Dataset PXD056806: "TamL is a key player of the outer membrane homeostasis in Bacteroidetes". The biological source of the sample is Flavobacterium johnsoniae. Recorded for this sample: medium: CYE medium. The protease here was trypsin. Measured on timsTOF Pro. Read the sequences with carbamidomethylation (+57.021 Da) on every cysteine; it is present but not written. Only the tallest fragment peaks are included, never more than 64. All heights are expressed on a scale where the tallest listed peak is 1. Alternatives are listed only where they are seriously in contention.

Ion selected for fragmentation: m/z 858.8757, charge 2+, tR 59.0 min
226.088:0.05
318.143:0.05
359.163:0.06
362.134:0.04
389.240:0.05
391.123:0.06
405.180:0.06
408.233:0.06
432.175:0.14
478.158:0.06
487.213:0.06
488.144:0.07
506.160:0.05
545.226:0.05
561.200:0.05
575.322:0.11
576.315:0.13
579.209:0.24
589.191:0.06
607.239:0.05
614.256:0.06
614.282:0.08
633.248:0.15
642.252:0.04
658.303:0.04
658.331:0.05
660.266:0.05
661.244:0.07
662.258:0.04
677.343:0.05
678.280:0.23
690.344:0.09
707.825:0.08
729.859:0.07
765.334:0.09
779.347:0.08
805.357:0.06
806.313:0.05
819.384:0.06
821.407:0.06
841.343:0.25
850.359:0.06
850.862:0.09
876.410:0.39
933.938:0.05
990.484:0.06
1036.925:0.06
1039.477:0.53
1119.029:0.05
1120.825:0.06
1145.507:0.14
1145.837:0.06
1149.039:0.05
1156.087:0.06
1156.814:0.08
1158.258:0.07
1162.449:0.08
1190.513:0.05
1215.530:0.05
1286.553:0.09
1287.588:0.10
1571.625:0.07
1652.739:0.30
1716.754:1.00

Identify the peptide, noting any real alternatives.
TSNEM(ox)VYGEDWEIK
Estimated confidence: almost certain

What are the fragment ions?
- y3, 389.240
- y4, 575.322
- y5, 690.344
- y6, 819.384
- y7, 876.410
- y8, 1039.477
- y11++, 707.825
- b4, 432.175
- b5, 579.209
- b6, 678.280
- b7, 841.343
- b5-H2O, 561.200
- b6-CH4SO, 614.282
- b6-H2O, 660.266
- b6-NH3, 661.244
- prec-NH3++, 850.359
- prec, 1716.754
- prec-NH3++ M+1, 850.862

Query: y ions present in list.
y3, y4, y5, y6, y7, y8 and y11.

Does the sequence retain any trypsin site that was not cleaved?
Missed sites: 0.

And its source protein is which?
TonB-linked outer membrane protein, SusC/RagA family (SAMN05444388_102376, A0A1M5J463), residues 301 to 314.

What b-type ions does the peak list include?
b4, b5, b6 and b7.